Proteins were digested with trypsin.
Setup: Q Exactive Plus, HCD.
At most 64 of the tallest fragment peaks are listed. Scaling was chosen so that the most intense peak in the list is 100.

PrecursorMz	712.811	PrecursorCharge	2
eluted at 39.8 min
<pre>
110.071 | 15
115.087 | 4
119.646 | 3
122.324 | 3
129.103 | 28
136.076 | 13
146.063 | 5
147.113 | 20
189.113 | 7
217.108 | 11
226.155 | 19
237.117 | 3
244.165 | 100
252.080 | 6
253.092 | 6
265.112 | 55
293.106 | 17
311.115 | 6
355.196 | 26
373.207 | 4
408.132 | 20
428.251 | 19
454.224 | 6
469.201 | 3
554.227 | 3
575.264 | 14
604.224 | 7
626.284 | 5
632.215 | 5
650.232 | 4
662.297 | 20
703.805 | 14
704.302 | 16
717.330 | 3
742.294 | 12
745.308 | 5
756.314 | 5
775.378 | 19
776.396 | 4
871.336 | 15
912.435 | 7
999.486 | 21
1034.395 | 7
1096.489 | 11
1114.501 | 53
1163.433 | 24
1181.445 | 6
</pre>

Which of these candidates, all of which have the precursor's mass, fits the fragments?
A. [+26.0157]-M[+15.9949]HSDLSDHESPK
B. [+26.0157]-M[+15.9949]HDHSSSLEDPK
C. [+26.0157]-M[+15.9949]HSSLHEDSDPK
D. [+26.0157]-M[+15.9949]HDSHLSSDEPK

It is D, [+26.0157]-M[+15.9949]HDSHLSSDEPK. Matches (b and y ions) = 7 for A, 10 for B, 6 for C and 14 for D.

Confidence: 0.85
Labelled peaks: y2 at 244.165, y10 at 1114.501, y1-H2O at 129.103, y3-H2O at 355.196, b10-H2O at 1163.433, y9 at 999.486, y6 at 662.297, y1 at 147.113, b3-H2O at 408.132, y2-H2O at 226.155, y7 at 775.378, b2-H2O at 293.106, prec-NH3^2+ at 704.302, Imm-H at 110.071, y5 at 575.264, prec-H2O^2+ at 703.805, y10-H2O at 1096.489, y8 at 912.435, b9-H2O at 1034.395, b10 at 1181.445, b2 at 311.115, HD internal at 253.092, b5-H2O at 632.215, y11^2+ at 626.284, a1 at 146.063, b6-H2O at 745.308, b5 at 650.232, y3 at 373.207, b8^2+ at 469.201